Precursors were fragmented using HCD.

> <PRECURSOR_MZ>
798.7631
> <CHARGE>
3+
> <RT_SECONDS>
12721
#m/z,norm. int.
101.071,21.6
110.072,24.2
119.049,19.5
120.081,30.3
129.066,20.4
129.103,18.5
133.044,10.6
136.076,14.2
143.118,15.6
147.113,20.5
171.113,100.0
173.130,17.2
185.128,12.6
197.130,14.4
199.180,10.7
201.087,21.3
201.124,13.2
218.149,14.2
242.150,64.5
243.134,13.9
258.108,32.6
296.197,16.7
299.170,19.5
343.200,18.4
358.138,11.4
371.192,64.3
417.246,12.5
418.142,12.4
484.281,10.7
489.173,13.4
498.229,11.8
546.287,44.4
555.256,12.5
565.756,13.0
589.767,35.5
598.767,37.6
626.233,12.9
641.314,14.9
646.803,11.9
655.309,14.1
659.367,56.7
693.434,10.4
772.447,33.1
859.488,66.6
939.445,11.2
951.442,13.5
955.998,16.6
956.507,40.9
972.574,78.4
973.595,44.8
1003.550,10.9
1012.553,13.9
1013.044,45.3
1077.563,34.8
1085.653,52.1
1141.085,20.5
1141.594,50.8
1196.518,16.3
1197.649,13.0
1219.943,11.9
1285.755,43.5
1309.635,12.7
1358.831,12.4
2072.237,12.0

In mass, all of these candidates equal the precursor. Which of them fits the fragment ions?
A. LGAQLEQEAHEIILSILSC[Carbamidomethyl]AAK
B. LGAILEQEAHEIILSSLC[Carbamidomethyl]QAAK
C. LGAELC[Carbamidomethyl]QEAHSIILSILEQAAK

The answer is LGAELC[Carbamidomethyl]QEAHSIILSILEQAAK, option C.

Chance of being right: 0.99
Explained peaks: 101.071 Imm-Q | 110.072 Imm-H | 129.066 internal-GA | 129.103 y1-H2O | 133.044 Imm-C(cam) | 143.118 a2 | 147.113 y1 | 171.113 b2 | 201.087 internal-AE | 201.124 y2-NH3 | 218.149 y2 | 242.150 b3 | 243.134 internal-EL | 258.108 internal-QE | 343.200 a4 | 371.192 b4 | 417.246 y4 | 418.142 internal-C[Carbamidomethyl]QE | 484.281 b5 | 489.173 internal-C[Carbamidomethyl]QEA | 546.287 y5 | 555.256 b10^2 | 589.767 b11-H2O^2 | 598.767 b11^2 | 646.803 b12-NH3^2 | 655.309 b12^2 | 659.367 y6 | 772.447 y7 | 859.488 y8 | 955.998 y17^2 | 972.574 y9 | 1003.550 y18-H2O^2 | 1012.553 y18^2 | 1085.653 y10 | 1141.085 y21^2 | 1141.594 y21^2 M+1 | 1196.518 b11 | 1285.755 y12 | 1309.635 b12